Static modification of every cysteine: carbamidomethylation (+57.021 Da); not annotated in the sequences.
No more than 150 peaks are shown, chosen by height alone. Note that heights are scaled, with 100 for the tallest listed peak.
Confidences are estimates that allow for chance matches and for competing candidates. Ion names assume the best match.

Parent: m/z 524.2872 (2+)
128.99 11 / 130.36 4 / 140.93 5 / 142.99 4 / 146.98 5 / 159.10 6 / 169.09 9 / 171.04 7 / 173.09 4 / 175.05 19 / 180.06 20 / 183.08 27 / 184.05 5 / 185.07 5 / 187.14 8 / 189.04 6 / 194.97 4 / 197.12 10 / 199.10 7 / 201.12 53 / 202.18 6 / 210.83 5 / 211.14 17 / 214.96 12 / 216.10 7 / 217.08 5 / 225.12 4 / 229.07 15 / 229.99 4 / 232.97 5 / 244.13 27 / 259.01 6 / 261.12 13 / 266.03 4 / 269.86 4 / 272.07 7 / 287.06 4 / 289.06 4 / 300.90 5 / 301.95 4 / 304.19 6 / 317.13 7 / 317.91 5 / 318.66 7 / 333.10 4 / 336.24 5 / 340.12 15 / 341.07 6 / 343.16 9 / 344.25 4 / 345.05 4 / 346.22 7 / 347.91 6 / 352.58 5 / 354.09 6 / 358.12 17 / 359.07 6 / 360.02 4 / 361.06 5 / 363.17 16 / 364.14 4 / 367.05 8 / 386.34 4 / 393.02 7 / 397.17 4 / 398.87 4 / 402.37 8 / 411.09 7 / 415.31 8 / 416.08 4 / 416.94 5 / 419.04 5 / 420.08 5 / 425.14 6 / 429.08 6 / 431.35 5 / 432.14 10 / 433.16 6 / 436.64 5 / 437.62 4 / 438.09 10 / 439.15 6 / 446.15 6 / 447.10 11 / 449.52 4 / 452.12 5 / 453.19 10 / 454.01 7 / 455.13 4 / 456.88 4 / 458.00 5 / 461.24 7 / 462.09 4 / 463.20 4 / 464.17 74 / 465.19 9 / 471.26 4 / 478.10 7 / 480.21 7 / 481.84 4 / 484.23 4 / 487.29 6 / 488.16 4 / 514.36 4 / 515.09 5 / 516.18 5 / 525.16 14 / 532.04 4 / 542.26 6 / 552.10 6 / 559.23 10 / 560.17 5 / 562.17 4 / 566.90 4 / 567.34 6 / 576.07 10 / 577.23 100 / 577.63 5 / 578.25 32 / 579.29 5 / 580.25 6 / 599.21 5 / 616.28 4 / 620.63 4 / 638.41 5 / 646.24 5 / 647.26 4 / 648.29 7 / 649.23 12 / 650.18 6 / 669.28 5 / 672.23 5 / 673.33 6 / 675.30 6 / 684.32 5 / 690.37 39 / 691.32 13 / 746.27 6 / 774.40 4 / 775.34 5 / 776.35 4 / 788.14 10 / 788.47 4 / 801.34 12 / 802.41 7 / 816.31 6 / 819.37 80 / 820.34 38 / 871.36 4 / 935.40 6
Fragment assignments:
y1 +R: 175.05
y3 +ST: 363.17
y4 +T: 464.17
y5 +L: 577.23
y6 +I: 690.37
y7 +E: 819.37
b2 +EV: 229.07
b3 +E: 358.12
b4 +I: 471.26
y4-H2O: 446.15
y5-H2O: 559.23
b2-H2O: 211.14
b3-H2O: 340.12
b4-H2O: 453.19
a2: 201.12
b3 13C: 359.07
y3 13C: 364.14
y4 13C: 465.19
y6 13C: 691.32
y7 13C: 820.34
ID: EVEILTSTR (prob. 99%)
Mods: none
Backbone bonds with an ion: 6 of 8
Source protein: Peptidase S16, lon-like (Tery_0478, Q118Z0)
Protein's organism: Trichodesmium erythraeum

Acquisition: The material is from Trichodesmium erythraeum IMS101. Recorded for this sample: strain: IMS101. Cleaved with trypsin. Data acquired on Orbitrap Fusion. Expect fragment mass errors of up to 0.5 m/z.